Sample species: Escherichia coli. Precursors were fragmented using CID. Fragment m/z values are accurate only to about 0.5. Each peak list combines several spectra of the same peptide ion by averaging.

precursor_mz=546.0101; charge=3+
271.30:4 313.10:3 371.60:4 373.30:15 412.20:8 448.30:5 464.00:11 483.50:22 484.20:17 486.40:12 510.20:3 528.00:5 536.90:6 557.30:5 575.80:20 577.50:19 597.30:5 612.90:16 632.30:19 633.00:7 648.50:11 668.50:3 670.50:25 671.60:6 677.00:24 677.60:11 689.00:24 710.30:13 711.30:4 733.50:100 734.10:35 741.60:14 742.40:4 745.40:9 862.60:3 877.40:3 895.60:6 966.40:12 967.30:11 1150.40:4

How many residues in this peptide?
Residue count: 18.

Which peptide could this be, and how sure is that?
AVLGAAGGIGQALALLLK (firm)

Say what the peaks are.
{"y3": 373.30, "y4": 486.40, "y5": 557.30, "y6": 670.50, "y7": 741.60, "y7++": 371.60, "y9++": 464.00, "y12++": 577.50, "y13++": 612.90, "y14++": 648.50, "y15++": 677.00, "y16++": 733.50, "b5": 412.20, "b8": 597.30, "b9": 710.30, "b11": 895.60, "b11++": 448.30, "b12": 966.40, "b12++": 484.20, "b14++": 575.80, "b15++": 632.30, "b16++": 689.00, "b17++": 745.40, "y6 M+1": 671.60, "b9 M+1": 711.30, "y7 M+1": 742.40}

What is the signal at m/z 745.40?
The annotation at m/z 745.40 is b17++, which stands for the first 17 residues (AVLGAAGGIGQALALLL), charge 2+.

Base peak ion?
The peak at m/z 733.50 is the ion y16++, which here means the last 16 residues (LGAAGGIGQALALLLK), charge 2+.

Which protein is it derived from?
Malate dehydrogenase (mdh, P61889), residues 4 to 21.

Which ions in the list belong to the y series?
y3, y4, y5, y6, y7, y9, y12, y13, y14, y15 and y16.